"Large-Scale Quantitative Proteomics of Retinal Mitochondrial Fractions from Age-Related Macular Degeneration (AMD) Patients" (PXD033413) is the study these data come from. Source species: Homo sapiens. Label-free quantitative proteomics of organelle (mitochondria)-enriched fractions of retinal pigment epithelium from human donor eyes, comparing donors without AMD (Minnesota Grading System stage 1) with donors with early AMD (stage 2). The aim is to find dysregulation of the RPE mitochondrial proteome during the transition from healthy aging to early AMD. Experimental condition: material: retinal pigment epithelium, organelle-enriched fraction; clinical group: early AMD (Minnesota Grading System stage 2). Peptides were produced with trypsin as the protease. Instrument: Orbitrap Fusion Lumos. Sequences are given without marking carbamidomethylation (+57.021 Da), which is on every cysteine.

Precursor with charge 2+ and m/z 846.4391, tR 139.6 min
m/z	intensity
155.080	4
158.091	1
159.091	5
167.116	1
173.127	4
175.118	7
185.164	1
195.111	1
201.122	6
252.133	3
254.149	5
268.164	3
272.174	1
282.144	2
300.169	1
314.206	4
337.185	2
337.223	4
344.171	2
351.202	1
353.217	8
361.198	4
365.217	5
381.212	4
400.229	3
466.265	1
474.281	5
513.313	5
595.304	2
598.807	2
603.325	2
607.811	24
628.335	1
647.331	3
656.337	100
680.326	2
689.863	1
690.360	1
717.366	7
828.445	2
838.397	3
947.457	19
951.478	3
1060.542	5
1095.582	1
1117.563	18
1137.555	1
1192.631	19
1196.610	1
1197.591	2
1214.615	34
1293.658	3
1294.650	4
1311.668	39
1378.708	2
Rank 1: [Gln->pyro-Glu]-QGIVPPGLTENELWR (99%)
Monoisotopic mass: 1690.8679 Da | Mass error: -2.5 ppm | Explained intensity: 84% | Bonds covered: 11 of 14 | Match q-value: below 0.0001 | From protein: Sideroflexin-1 (SFXN1, Q9H9B4) | Observed mass: 1690.864 Da
Annotation: 155.080 internal-PG; 158.091 y(1)-NH3; 159.091 imm(W); 167.116 internal-PP-CO; 175.118 y(1); 195.111 internal-PP; 252.133 internal-PPG; 254.149 a(3); 268.164 internal-PGL; 272.174 internal-LW-CO; 282.144 b(3); 300.169 internal-LW; 344.171 y(2)-NH3; 351.202 internal-VPPG; 353.217 a(4); 361.198 y(2); 365.217 internal-PPGL; 381.212 b(4); 466.265 internal-PPGLT; 474.281 y(3); 595.304 internal-PPGLTE; 598.807 y(10)-H2O^2; 603.325 y(4); 607.811 y(10)^2; 647.331 y(11)-H2O^2; 656.337 y(11)^2; 717.366 y(5); 947.457 y(7); 1060.542 y(8); 1117.563 y(9); 1196.610 y(10)-H2O; 1197.591 y(10)-NH3; 1214.615 y(10); 1293.658 y(11)-H2O; 1294.650 y(11)-NH3; 1311.668 y(11)